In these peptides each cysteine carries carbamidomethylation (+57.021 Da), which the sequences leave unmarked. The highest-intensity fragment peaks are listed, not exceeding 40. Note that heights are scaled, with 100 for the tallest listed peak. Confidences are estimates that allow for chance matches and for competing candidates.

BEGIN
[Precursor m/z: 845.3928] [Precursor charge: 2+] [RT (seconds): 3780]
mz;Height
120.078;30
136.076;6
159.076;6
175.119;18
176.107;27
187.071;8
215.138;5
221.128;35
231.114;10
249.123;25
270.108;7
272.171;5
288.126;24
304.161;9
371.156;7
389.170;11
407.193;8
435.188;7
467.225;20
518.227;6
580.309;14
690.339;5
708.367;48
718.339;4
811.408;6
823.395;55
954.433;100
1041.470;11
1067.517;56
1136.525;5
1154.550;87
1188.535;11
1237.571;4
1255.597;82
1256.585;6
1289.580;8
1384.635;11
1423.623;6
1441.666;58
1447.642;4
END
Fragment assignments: {"175.119": "y1", "304.161": "y2", "467.225": "y3", "580.309": "y4", "708.367": "y5", "823.395": "y6", "954.433": "y7", "1067.517": "y8", "1154.550": "y9", "1255.597": "y10", "1384.635": "y11", "1441.666": "y12", "249.123": "b2", "435.188": "b4", "231.114": "b2-H2O", "518.227": "b5-H2O", "718.339": "b7-H2O", "221.128": "a2", "407.193": "a4", "159.076": "int(TG)", "187.071": "int(GE)", "120.078": "immonium F", "136.076": "immonium Y"}
Candidate: FTGETSLMDQLYER
Conf.: 0.99
PTMs: none; Chemical formula: C73H112N18O26S; Calculated monoisotopic mass: 1688.7716 Da; Precursor error: -0.3 ppm; Backbone bonds with an ion: 12 of 13; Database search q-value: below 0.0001; Organism: Sordaria macrospora; Precursor neutral mass: 1688.771 Da
Another precursor seems to contribute: ELSATFDDFYTQPR, charge 2, m/z 845.39; its peaks: y2 272.171, y6 811.408, y8 1041.470, y9 1188.535, y10 1289.580, y12 1447.642

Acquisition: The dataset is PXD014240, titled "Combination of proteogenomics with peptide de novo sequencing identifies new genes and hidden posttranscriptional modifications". The sample is from Sordaria macrospora. Sample details: strain: R19027 (wild type); genotype: wild type; genome: PRJNA391581; material: mycelium; time: 7 days; medium: BMM liquid medium; method: trypsin digestion, pH 8. Cleavage enzyme: trypsin.